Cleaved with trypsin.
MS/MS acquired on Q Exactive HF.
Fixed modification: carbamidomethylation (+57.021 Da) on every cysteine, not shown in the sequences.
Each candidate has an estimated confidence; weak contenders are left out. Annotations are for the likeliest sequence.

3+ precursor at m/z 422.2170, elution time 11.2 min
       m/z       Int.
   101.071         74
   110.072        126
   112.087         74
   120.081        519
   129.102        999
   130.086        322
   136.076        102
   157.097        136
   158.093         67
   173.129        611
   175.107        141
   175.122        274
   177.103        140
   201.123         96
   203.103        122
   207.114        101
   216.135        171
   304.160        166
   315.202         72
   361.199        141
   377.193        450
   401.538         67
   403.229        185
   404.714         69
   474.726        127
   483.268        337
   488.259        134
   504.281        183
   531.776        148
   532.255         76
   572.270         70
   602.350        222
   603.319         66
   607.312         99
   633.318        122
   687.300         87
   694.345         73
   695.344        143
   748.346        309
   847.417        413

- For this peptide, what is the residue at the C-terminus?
  The residue is arginine (R).

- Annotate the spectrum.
  y1 +R 175.122, y2 +E 304.160, y3 +V 403.229, y4 +T 504.281, y5 +E 633.318, y6 +D 748.346, y7 +V 847.417, y8++ +K 488.259, y9++ +S 531.776, b2 +TT 203.103, y1-NH3 158.093, a2 175.107, internal SKV 315.202, immonium R-NH3 112.087

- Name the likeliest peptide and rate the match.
  1. TTSKVDETVER (very likely, 85%)
2. TTSKVDETLDR (long shot, 5%)
The evidence is split between these peptides.

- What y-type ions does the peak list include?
  y1, y2, y3, y4, y5, y6, y7, y8 and y9.

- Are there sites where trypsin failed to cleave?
  Missed after K4; count 1.

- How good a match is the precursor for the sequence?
  Using the theoretical m/z of 422.2175, one obtains an error of -1.2 ppm.

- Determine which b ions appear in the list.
  b2.